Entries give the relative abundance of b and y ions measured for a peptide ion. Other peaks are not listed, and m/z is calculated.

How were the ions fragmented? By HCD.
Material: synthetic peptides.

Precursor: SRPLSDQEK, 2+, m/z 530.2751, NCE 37
147.113	443 (y1)
244.140	296 (b2)
276.155	107 (y2)
328.672	44 (b6 2+)
404.214	47 (y3)
408.709	28 (y7 2+)
454.277	103 (b4)
541.309	73 (b5)
606.273	91 (y5)
656.336	1000 (b6)
784.395	371 (b7)
816.410	259 (y7)
913.437	227 (b8)

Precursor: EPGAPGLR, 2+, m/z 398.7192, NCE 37
175.119	232 (y1)
221.642	171 (y4 2+)
227.103	2 (b2)
288.203	27 (y2)
334.198	15 (y7 2+)
345.224	167 (y3)
442.277	1000 (y4)
513.314	42 (y5)
570.336	367 (y6)
667.389	15 (y7)

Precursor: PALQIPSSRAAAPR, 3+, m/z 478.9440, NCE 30
169.097	369 (b2)
175.119	26 (y1)
272.172	15 (y2)
282.181	84 (b3)
343.209	6 (y3)
364.712	3 (y7 2+)
408.228	17 (y8 2+)
410.240	95 (b4)
414.246	5 (y4)
456.754	513 (y9 2+)
485.283	21 (y5)
513.296	332 (y10 2+)
523.324	25 (b5)
577.325	629 (y11 2+)
582.330	4 (b12 2+)
633.867	1000 (y12 2+)
669.386	915 (y13 2+)
912.501	20 (y9)

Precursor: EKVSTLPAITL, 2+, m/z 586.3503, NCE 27
132.102	119 (y1)
233.150	1000 (y2)
258.145	26 (b2)
346.234	49 (y3)
357.213	52 (b3)
378.219	32 (b7 2+)
413.737	87 (b8 2+)
417.271	5 (y4)
444.245	21 (b4)
470.279	62 (b9 2+)
514.324	345 (y5)
520.803	141 (b10 2+)
545.293	26 (b5)
627.408	36 (y6)
658.377	224 (b6)
755.430	11 (b7)
826.467	368 (b8)
914.556	9 (y9)
939.551	564 (b9)
1040.599	95 (b10)

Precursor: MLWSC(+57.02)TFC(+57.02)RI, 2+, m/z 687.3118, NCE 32
132.102	89 (y1)
245.132	178 (b2)
288.203	116 (y2)
448.234	136 (y3)
595.302	113 (y4)
696.350	269 (y5)
856.380	385 (y6)
943.412	1000 (y7)
1129.492	777 (y8)

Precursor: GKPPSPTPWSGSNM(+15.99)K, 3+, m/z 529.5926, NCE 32
147.113	50 (y1)
186.124	412 (b2)
276.626	18 (y5 2+)
282.661	55 (b6 2+)
283.176	49 (b3)
294.148	61 (y2)
320.142	69 (y6 2+)
333.184	91 (b7 2+)
380.229	7 (b4)
381.711	116 (b8 2+)
408.191	59 (y3)
413.182	12 (y7 2+)
461.708	730 (y8 2+)
467.261	129 (b5)
474.751	19 (b9 2+)
495.223	93 (y4)
512.232	15 (y9 2+)
518.267	15 (b10 2+)
552.245	445 (y5)
560.758	32 (y10 2+)
564.314	33 (b6)
590.293	15 (b12 2+)
639.277	1000 (y6)
652.801	42 (y12 2+)
665.362	514 (b7)
701.327	315 (y13 2+)
825.356	293 (y7)
922.409	356 (y8)
948.494	45 (b9)
1023.456	12 (y9)
1120.509	13 (y10)
1207.541	10 (y11)